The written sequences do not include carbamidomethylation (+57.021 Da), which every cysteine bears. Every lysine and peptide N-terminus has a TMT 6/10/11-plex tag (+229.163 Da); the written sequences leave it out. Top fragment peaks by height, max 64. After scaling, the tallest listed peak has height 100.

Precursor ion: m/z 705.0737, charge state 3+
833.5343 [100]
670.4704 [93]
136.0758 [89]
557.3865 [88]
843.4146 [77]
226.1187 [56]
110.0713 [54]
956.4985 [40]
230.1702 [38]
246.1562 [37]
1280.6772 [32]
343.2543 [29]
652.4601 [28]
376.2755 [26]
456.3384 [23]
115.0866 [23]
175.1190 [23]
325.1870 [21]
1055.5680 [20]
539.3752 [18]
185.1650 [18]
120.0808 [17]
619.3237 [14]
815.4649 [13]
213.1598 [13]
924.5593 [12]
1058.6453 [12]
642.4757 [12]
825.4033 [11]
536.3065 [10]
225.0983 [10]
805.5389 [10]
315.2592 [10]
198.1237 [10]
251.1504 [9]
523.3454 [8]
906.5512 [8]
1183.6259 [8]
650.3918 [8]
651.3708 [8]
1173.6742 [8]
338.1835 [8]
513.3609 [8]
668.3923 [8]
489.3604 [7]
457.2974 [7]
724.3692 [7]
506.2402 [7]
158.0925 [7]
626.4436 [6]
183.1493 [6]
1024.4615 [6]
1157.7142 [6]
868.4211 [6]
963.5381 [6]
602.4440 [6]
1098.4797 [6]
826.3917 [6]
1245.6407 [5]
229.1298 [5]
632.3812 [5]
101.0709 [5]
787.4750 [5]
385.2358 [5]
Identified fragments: b5 833.5343, b4 670.4704, immonium Y 136.0758, b3 557.3865, y7 843.4146, internal PQ 226.1187, immonium H 110.0713, y8 956.4985, tag ion 230.1702, y2 246.1562, y11 1280.6772, b1 343.2543, b4-H2O 652.4601, b2 456.3384, y1 175.1190, internal PQV 325.1870, y9 1055.5680, b3-H2O 539.3752, internal VL-CO 185.1650, y5 619.3237, internal VL 213.1598, b7 1058.6453, a4 642.4757, y7-H2O 825.4033, internal HS 225.0983, a5 805.5389, a1 315.2592, internal PQ-CO 198.1237, internal LH 251.1504, y10 1183.6259, internal LHS 338.1835, y4 506.2402, y1-NH3 158.0925, b8 1157.7142, y7-NH3 826.3917, y2-NH3 229.1298, immonium Q 101.0709
Top hit: ILTIYPQVLHSLMEAR [0.99]
PTMs: only the fixed ones | Share of listed intensity explained: 81% | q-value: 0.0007 | From protein: E3 ubiquitin-protein ligase RNF213 (RNF213, Q63HN8) | Residues: 3831-3846 | Organism: Homo sapiens | Residues whose order the peaks leave open: H10-S11, M13-E14

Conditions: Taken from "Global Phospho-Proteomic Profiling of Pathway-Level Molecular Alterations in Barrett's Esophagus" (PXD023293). Sampled organism(s): Homo sapiens. Recorded for this sample: material: esophageal biopsy; multiplexed: Barrett's esophagus, paired adjacent normal and non-Barrett's control biopsies. Enzyme used for proteolysis: trypsin. Spectra were acquired on Q Exactive HF-X. Processing: isotope clusters collapsed and converted to charge 1; other peaks left as measured.